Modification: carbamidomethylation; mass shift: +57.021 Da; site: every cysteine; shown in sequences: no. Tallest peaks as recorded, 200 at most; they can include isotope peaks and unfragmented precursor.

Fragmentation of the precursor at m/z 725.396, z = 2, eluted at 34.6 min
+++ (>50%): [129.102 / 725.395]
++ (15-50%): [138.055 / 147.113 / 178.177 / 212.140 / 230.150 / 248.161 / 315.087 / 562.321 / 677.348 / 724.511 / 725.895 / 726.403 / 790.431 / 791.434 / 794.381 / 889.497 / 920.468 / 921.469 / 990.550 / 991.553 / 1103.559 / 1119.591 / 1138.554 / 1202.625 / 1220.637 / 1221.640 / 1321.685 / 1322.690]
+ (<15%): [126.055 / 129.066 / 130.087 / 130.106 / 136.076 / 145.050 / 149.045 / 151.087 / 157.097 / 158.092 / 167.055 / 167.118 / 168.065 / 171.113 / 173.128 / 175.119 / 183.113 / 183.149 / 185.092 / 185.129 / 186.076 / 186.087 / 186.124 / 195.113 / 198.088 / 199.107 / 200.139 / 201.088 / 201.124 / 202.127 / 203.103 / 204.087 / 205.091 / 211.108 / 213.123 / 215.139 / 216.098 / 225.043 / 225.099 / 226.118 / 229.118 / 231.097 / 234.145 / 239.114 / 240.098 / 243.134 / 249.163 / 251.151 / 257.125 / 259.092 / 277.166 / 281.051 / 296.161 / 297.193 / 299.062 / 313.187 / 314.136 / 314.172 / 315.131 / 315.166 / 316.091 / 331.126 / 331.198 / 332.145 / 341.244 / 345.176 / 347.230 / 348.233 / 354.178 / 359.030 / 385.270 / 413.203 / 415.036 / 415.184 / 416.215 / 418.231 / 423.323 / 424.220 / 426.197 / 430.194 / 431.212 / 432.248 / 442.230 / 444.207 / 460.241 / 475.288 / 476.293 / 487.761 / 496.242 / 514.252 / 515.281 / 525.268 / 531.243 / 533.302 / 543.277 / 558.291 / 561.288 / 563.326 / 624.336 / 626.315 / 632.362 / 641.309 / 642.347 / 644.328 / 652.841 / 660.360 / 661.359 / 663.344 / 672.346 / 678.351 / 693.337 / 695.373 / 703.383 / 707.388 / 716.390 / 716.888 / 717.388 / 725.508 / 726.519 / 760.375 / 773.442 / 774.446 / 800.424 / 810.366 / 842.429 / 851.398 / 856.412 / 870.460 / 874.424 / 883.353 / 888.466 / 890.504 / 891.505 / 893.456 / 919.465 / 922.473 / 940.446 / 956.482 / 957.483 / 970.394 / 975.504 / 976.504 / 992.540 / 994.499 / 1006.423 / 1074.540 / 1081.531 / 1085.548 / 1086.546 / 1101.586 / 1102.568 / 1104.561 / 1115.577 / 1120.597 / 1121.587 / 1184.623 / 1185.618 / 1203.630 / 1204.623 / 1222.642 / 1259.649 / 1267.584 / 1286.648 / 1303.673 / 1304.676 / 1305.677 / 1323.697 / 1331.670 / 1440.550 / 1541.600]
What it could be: {"KTTETVLDSQVTK": "99%"}
Mods: none
Elemental formula: C61H108N16O24
Monoisotopic mass: 1448.7722 Da
Observed mass: 1448.777 Da
Residues whose order the peaks leave open: none
Fragment ions: [(129.10, "y1-H2O"), (725.40, "prec++"), (725.90, "prec++ isotope"), (248.16, "y2"), (1220.64, "y11"), (562.32, "y5"), (790.43, "y7"), (1321.69, "y12"), (1221.64, "y11 isotope"), (990.55, "y9"), (230.15, "b2"), (147.11, "y1"), (1322.69, "y12 isotope"), (889.50, "y8"), (677.35, "y6"), (1103.56, "b10"), (726.40, "prec++ 2nd isotope"), (991.55, "y9 isotope"), (1119.59, "y10"), (212.14, "b2-H2O"), (1202.63, "b11"), (791.43, "y7 isotope"), (201.12, "int TV"), (716.39, "prec-H2O++"), (888.47, "b8"), (660.36, "b6"), (543.28, "b5-H2O"), (1222.64, "y11 2nd isotope"), (890.50, "y8 isotope"), (130.09, "y1-NH3"), (716.89, "prec-H2O++ isotope"), (1303.67, "b12"), (1203.63, "b11 isotope"), (331.20, "b3"), (347.23, "y3"), (216.10, "int SQ"), (1120.60, "y10 isotope"), (1104.56, "b10 isotope"), (642.35, "b6-H2O"), (773.44, "b7"), (1323.70, "y12 2nd isotope"), (563.33, "y5 isotope"), (1304.68, "b12 isotope"), (314.17, "b3-NH3"), (475.29, "y4"), (678.35, "y6 isotope"), (717.39, "prec-H2O++ 2nd isotope"), (460.24, "b4"), (213.12, "b2-NH3"), (130.11, "y1-H2O isotope"), (561.29, "b5"), (975.50, "b9"), (313.19, "b3-H2O"), (203.10, "int TT"), (1085.55, "b10-H2O"), (231.10, "int TE"), (1086.55, "b10-H2O isotope"), (1101.59, "y10-H2O"), (229.12, "int LD"), (976.50, "b9 isotope"), (183.11, "int TV-H2O"), (249.16, "y2 isotope"), (185.09, "int TT-H2O"), (442.23, "b4-H2O"), (332.15, "int TTE"), (1184.62, "b11-H2O"), (430.19, "int DSQV"), (774.45, "b7 isotope"), (661.36, "b6 isotope"), (416.22, "int SQVT"), (1204.62, "b11 2nd isotope"), (314.14, "int TTE-H2O"), (198.09, "int SQ-H2O"), (331.13, "int DSQ"), (632.36, "a6"), (315.17, "int SQV"), (444.21, "int LDSQ"), (173.13, "int TV-CO"), (202.13, "int TV isotope"), (1185.62, "b11-H2O isotope"), (1102.57, "y10-NH3"), (891.51, "y8 2nd isotope"), (476.29, "y4 isotope"), (870.46, "b8-H2O"), (1286.65, "b12-NH3"), (431.21, "int TETV"), (348.23, "y3 isotope"), (1305.68, "b12 2nd isotope"), (432.25, "a4")]

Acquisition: The protease used was trypsin. Mass spectrometer: Orbitrap Fusion Lumos. Fragmentation method: HCD.